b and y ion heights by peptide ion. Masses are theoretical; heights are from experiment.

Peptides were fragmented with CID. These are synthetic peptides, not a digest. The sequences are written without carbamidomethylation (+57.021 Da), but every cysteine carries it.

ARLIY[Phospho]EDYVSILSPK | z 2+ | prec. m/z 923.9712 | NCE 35
906.529[100][y8]  753.860[91][y12++]  941.413[38][b7]  1516.745[33][b12]
1203.545[25][b9]  888.453[19][y14++]  810.402[16][y13++]  644.398[15][y6]
826.386[14][b6]  802.392[13][b13++]  850.918[13][b14++]  1104.476[13][b8]
331.198[12][y3]  1506.713[12][y12]  1393.629[11][y11]  1619.797[10][y13]
444.282[9][y4]  1021.556[9][y9]  454.314[8][b4]  645.792[8][b10++]
743.466[8][y7]  1603.777[8][b13]  471.210[7][b7++]  697.343[7][b5]
1150.599[7][y10]  1290.577[7][b10]  1403.661[7][b11]  557.366[6][y5]
602.276[5][b9++]  341.230[4][b3]  552.742[3][b8++]  372.237[2][y7++]
702.334[2][b11++]  1700.829[1][b14]

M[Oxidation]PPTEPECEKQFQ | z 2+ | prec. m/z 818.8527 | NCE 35
696.809[100][y11++]  1065.467[87][y8]  572.238[38][b5]  745.818[34][b12++]
745.335[14][y12++]  1215.502[14][b10]  1087.407[12][b9]  798.334[10][b7]
1194.510[9][y9]  294.145[8][y2]  1392.610[7][y11]  550.298[6][y4]
968.414[6][y7]  672.284[5][b11++]  1490.629[5][b12]  533.237[4][y8++]
839.372[4][y6]  342.148[3][b3]  422.203[3][y3]  597.758[3][y9++]
648.282[3][y10++]  443.196[2][b4]  679.341[2][y5]  1343.561[2][b11]
245.095[1][b2]

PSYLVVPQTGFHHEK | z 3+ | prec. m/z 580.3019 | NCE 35
540.765[100][y9++]  697.342[91][y5]  777.907[64][y13++]  639.833[55][y11++]
821.423[50][y14++]  560.308[43][b5]  696.375[40][y12++]  659.376[35][b6]
590.299[31][y10++]  756.429[28][b7]  461.239[26][b4]  1080.522[23][y9]
348.155[18][b3]  663.846[18][b12++]  550.273[17][y4]  754.363[17][y6]
855.411[15][y7]  185.092[12][b2]  413.214[8][y3]  428.209[8][y7++]
732.375[8][b13++]  796.896[8][b14++]  377.685[7][y6++]  276.155[6][y2]
349.174[6][y5++]  492.238[5][y8++]  884.488[3][b8]  275.640[2][y4++]
983.469[2][y8]  985.535[2][b9]  1179.591[2][y10]

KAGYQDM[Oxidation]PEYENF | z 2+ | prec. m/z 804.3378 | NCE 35
721.798[100][b12++]  1328.546[43][b11]  1199.504[37][b10]  1036.440[32][b9]
810.345[23][b7]  664.777[20][b11++]  572.235[14][y4]  663.310[12][b6]
600.255[11][b10++]  280.129[10][y2]  518.724[10][b9++]  548.283[8][b5]
420.224[7][b4]  945.366[7][y7]  409.172[6][y3]  798.330[4][y6]
1060.393[4][y8]  1188.451[4][y9]  701.278[2][y5]  1408.536[2][y11]
907.398[1][b8]

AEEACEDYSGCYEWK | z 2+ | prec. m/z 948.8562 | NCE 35
929.382[100][y7]  842.350[77][y6]  1207.472[58][y9]  1336.515[54][y10]
1092.446[48][y8]  1496.546[42][y11]  1564.520[30][b13]  1055.362[29][b9]
625.298[28][y4]  805.267[24][b7]  848.816[24][y13++]  968.330[24][b8]
1567.583[20][y12]  333.192[19][y2]  785.329[18][y5]  1750.600[18][b14]
690.240[15][b6]  1272.414[15][b11]  1435.478[15][b12]  748.776[13][y11++]
784.295[11][y12++]  462.235[10][y3]  561.197[10][b5]  913.338[6][y14++]
1112.384[6][b10]  401.167[5][b4]  330.130[4][b3]  1696.625[3][y13]
668.761[2][y10++]

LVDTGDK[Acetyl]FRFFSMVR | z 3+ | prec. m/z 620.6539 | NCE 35
824.401[100][y13++]  766.888[9][y12++]  716.364[8][y11++]  213.160[4][b2]
687.853[3][y10++]  328.187[2][b3]  537.783[2][b9++]  545.287[2][y8++]
873.935[2][y14++]  429.234[1][b4]  471.753[1][y7++]  486.256[1][b5]
793.887[1][b13++]

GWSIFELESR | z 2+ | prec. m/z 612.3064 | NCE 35
780.389[100][y6]  980.505[61][y8]  633.320[30][y5]  391.194[29][y3]
504.278[22][y4]  893.473[22][y7]  962.462[21][b8]  244.108[20][b2]
262.151[20][y2]  833.419[18][b7]  444.224[13][b4]  331.140[12][b3]
720.335[9][b6]  583.796[8][y9++]  591.293[8][b5]  1049.494[6][b9]
490.756[2][y8++]

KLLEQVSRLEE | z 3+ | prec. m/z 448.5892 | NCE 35
598.854[100][b10++]  633.320[32][y5]  612.372[19][b5]  356.224[11][b6++]
306.689[10][b5++]  534.332[9][b9++]  399.740[8][b7++]  148.060[7][y1]
732.389[7][y6]  366.698[6][y6++]  430.727[5][y7++]  317.164[4][y5++]
477.790[4][b8++]  484.313[4][b4]  390.187[3][y3]  546.288[3][y4]
711.440[3][b6]  277.103[2][y2]  355.270[2][b3]  495.249[1][y8++]

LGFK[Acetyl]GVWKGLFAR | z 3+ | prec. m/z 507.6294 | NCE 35
704.398[100][y12++]  675.888[77][y11++]  563.330[33][y5]  602.353[31][y10++]
517.301[20][y9++]  393.224[10][y3]  439.256[10][y7++]  644.377[8][b6]
830.456[8][b7]  488.287[7][b4]  564.832[7][b10++]  488.790[6][y8++]
346.216[5][y6++]  171.113[3][b2]  318.181[3][b3]  691.425[3][y6]
273.158[2][b5++]  479.779[2][b8++]  877.504[2][y7]  246.156[1][y2]
545.308[1][b5]  1015.572[1][b9]

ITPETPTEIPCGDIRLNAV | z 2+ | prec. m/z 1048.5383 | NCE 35
941.472[100][y17++]  1114.567[93][y10]  982.509[32][b9]  1554.794[24][y14]
685.436[14][y6]  1227.651[13][y11]  777.901[10][y14++]  828.425[9][y15++]
991.996[8][y18++]  989.999[7][b18++]  869.425[6][b8]  542.282[5][b5]
572.352[5][y5]  954.480[5][b17++]  1411.641[4][b13]  1655.842[4][y15]
441.234[3][b4]  857.484[3][y8]  1017.515[3][y9]  897.459[2][b16++]
1356.694[2][y12]  1524.725[2][b14]  1881.938[2][y17]  740.383[1][b7]
1239.593[1][b11]  1457.742[1][y13]

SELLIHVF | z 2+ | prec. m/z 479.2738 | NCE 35
741.466[100][y6]  515.298[70][y4]  217.082[61][b2]  628.382[44][y5]
443.250[43][b4]  330.166[38][b3]  402.214[36][y3]  792.461[31][b7]
166.086[23][y1]  556.334[19][b5]  693.393[16][b6]  396.734[15][b7++]
265.155[12][y2]  371.237[8][y6++]  435.758[6][y7++]  347.200[2][b6++]

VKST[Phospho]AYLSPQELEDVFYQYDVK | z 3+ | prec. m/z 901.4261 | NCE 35
962.462[100][y7]  815.393[86][y6]  930.433[42][b8]  821.374[38][b14++]
843.401[31][b7]  870.908[31][b15++]  1176.557[27][y9]  652.330[25][y5]
886.923[21][y14++]  1229.048[21][b20++]  524.271[20][y4]  1278.583[20][b21++]
1061.530[17][y8]  944.442[16][b16++]  1305.600[15][y10]  1171.535[13][b19++]
763.861[12][b13++]  730.317[11][b6]  653.304[10][y10++]  361.208[9][y3]
699.339[9][b12++]  1068.512[9][y17++]  1025.974[8][b17++]  1284.587[8][b11]
567.254[6][b5]  642.797[6][b11++]  838.396[6][y13++]  1090.003[6][b18++]
709.846[5][y11++]  1155.545[5][b10]  986.981[4][y16++]  1027.486[4][b9]
774.367[3][y12++]  1104.031[3][y18++]  1397.671[3][b12]  1418.684[3][y11]
481.735[2][y7++]  531.269[2][y8++]  578.276[2][b10++]  588.782[2][y9++]
1238.054[2][y20++]  496.217[1][b4]  514.247[1][b9++]  1194.538[1][y19++]
1302.101[1][y21++]  1526.714[1][b13]  1547.726[1][y12]  1641.741[1][b14]